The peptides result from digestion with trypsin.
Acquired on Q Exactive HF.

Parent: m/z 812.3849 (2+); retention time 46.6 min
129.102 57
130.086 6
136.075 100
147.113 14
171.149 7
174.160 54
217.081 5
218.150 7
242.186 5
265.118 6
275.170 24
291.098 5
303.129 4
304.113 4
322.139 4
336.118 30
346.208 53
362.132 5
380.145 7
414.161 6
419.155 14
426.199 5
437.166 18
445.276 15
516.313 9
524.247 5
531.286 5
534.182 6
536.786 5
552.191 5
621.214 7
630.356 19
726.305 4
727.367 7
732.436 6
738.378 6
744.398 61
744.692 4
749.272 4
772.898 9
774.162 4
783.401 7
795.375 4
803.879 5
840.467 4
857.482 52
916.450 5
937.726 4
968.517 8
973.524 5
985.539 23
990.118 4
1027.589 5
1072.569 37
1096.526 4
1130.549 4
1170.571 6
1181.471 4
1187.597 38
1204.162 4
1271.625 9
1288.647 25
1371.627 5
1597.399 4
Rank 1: DGYTDSQLNNAVAGAK - confident, 99%
PTMs: none
Chemical formula: C67H106N20O27
Precursor error: +1.0 ppm
Share of listed intensity explained: 78%
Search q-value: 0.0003
Precursor neutral mass: 1622.755 Da
Stretches of unproven order: D1-Y3
Assignments:
  147.11 y1
  218.15 y2
  275.17 y3
  346.21 y4
  445.28 y5
  516.31 y6
  630.36 y7
  744.40 y8
  857.48 y9
  985.54 y10
  1072.57 y11
  536.79 y11++
  1187.60 y12
  1288.65 y13
  336.12 b3
  437.17 b4
  552.19 b5
  129.10 y1-H2O
  130.09 y1-NH3
  727.37 y8-NH3
  968.52 y10-NH3
  1170.57 y12-NH3
  1271.63 y13-NH3
  419.16 b4-H2O
  534.18 b5-H2O
  621.21 b6-H2O
  749.27 b7-H2O
  217.08 TD internal
  265.12 YT internal
  304.11 TDS internal
  322.14 GYT internal
  362.13 YTD-H2O internal
  380.15 YTD internal
  136.08 imm. Y